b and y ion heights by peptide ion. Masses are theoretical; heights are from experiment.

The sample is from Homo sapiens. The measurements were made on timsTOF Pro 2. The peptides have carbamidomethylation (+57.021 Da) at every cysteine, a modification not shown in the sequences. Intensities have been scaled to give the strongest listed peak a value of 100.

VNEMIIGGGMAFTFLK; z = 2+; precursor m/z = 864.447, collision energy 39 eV
214.119 20 b2
260.197 26 y2
343.161 72 b3
407.265 53 y3
474.202 63 b4
508.313 45 y4
587.286 85 b5
655.381 24 y5
700.370 80 b6
726.419 33 y6
757.391 21 b7
814.413 27 b8
857.459 11 y7
871.434 5 b9
914.480 19 y8
971.502 32 y9
1002.475 21 b10
1028.523 96 y10
1073.512 16 b11
1141.607 100 y11
1220.580 14 b12
1254.692 9 y12
1385.732 15 y13
1468.696 13 b14

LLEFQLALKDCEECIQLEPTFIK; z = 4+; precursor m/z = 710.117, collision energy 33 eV
303.186 86 y5++
407.265 45 y3
488.279 42 y8++
508.313 27 y4
544.821 59 y9++
605.366 62 y5
631.345 40 b5
689.358 58 y11++
730.876 42 b12++
734.408 70 y6
744.429 33 b6
795.398 59 b13++
815.466 37 b7
847.492 55 y7
875.413 100 b14++
928.550 41 b8
975.551 55 y8
995.984 35 b16++
1047.516 29 y17++
1052.526 23 b17++
1088.635 37 y9
1171.672 36 b10
1248.666 43 y10
1460.745 30 b12
1589.788 4 b13

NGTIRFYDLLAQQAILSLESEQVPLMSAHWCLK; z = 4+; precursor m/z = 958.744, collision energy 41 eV
260.197 51 y2
597.319 51 b10++
606.307 33 y4
632.838 57 b11++
671.344 80 y11++
735.373 62 y12++
760.896 82 b13++
796.415 49 b14++
814.403 43 y6
843.411 89 y14++
852.957 69 b15++
901.435 49 y7
907.932 54 y15++
909.499 72 b16++
964.474 59 y16++
967.463 77 b8
1007.990 7 y17++
1064.532 72 y18++
1080.547 25 b9
1121.074 60 y19++
1145.559 15 y9
1156.593 45 y20++
1193.631 13 b10
1220.622 100 y21++
1242.612 14 y10
1246.145 68 b22++
1264.668 43 b11
1392.727 38 b12

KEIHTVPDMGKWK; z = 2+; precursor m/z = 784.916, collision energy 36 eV
371.229 78 b3
508.288 100 b4
649.349 58 y5
708.404 89 b6
764.376 82 y6
861.429 53 y7
960.497 31 y8
1061.545 66 y9

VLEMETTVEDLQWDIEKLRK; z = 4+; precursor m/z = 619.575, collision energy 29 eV
213.160 45 b2
342.202 23 b3
544.317 37 y8++
544.393 8 y4
602.285 16 b5
608.346 34 y9++
664.888 43 y10++
673.436 23 y5
703.333 17 b6
722.401 20 y11++
786.520 32 y6
786.923 100 y12++
804.381 27 b7
836.457 35 y13++
886.981 42 y14++
901.547 43 y7
903.449 35 b8
937.505 61 y15++
1002.026 27 y16++
1067.546 50 y17++
1087.626 23 y8
1147.519 16 b10
1215.684 21 y9

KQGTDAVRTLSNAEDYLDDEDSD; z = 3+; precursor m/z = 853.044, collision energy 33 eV
221.077 100 y2
336.104 41 y3
465.146 45 y4
535.801 71 b10++
580.173 36 y5
601.294 26 b6
636.339 25 b12++
671.857 53 b13++
695.200 75 y6
700.362 37 b7
736.379 28 b14++
793.892 54 b15++
808.284 40 y7
875.424 27 b16++
931.966 50 b17++
971.348 26 y8
989.479 51 b18++
1046.993 57 b19++
1086.375 23 y9
1111.514 37 b20++
1150.985 43 y21++
1169.027 48 b21++
1212.543 36 b22++
1286.454 46 y11

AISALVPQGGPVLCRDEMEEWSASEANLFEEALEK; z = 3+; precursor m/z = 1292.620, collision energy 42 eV
272.160 37 b3
456.282 93 b5
460.277 34 y4
555.350 50 b6
1092.557 18 y9
1163.594 33 y10
1170.062 49 b21++
1249.096 28 b23++
1292.612 100 b24++
1292.637 45 y11
1357.133 23 b25++
1379.669 18 y12
1644.271 29 b30++
1661.256 41 y29++

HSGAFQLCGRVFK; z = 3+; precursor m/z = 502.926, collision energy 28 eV
225.098 76 b2
275.179 71 y4++
353.157 64 b4
371.188 33 b7++
500.225 50 b5
504.276 69 y8++
557.764 73 b10++
577.811 36 y9++
606.372 73 y5
607.298 14 b11++
628.284 75 b6
641.840 25 y11++
741.368 78 b7
766.403 100 y6
879.487 62 y7
1007.545 44 y8
1114.521 31 b10